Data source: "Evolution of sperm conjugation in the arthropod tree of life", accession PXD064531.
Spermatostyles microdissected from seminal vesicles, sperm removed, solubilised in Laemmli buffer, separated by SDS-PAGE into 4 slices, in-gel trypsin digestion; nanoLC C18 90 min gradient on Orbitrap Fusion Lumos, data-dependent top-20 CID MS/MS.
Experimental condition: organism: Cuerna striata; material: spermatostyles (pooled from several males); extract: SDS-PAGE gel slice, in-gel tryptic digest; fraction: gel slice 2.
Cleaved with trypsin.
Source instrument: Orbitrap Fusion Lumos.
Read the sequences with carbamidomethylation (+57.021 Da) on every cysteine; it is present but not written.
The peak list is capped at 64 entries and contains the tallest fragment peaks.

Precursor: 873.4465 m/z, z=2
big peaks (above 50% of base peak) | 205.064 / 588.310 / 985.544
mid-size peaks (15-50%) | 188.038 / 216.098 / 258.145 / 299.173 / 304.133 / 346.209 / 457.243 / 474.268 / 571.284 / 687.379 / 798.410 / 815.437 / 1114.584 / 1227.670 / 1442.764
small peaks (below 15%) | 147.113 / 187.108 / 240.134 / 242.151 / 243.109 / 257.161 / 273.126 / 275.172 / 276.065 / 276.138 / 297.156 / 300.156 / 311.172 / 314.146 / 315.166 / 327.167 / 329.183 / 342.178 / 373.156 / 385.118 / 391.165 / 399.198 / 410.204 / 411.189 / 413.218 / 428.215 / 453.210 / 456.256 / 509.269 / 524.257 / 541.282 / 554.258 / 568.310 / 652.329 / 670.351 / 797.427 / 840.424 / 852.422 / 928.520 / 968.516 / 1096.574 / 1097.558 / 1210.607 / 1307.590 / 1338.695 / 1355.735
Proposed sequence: GM[Oxidation]VSQLEGLQVNQAQK
P(correct): 0.99
PTMs: oxidation on M2 | Calculated monoisotopic mass: 1744.8778 Da | Share of listed intensity explained: 81% | Bond coverage: 14 of 15 | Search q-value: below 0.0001 | Neutral mass: 1744.878 Da | Order not fixed by the main ion series: G1-M2
Peaks accounted for: 205.064 b2, 588.310 y5, 985.544 y9, 1114.584 y10, 687.379 y6, 1227.670 y11, 815.437 y7, 346.209 y3, 798.410 y7-NH3, 304.133 b3, 474.268 y4, 571.284 y5-NH3, 216.098 internal SQ, 1442.764 y13, 299.173 internal GLQ, 457.243 y4-NH3, 258.145 y2-NH3, 243.109 internal NQ, 342.178 internal QVN, 275.172 y2, 1096.574 y10-H2O, 257.161 y2-H2O, 968.516 y9-NH3, 391.165 b4, 242.151 internal QL, 928.520 y8, 187.108 internal VS, 327.167 b4-CH4SO, 1338.695 y12-NH3, 240.134 b3-CH4SO, 147.113 y1, 1355.735 y12, 329.183 y3-NH3, 276.138 a3, 314.146 internal NQA, 1097.558 y10-NH3, 373.156 b4-H2O, 456.256 y8-NH3²⁺, 300.156 internal LEG, 670.351 y6-NH3, 568.310 b6-CH4SO, 297.156 internal VSQ-H2O, 315.166 internal VSQ, 413.218 internal VNQA, 428.215 internal QLEG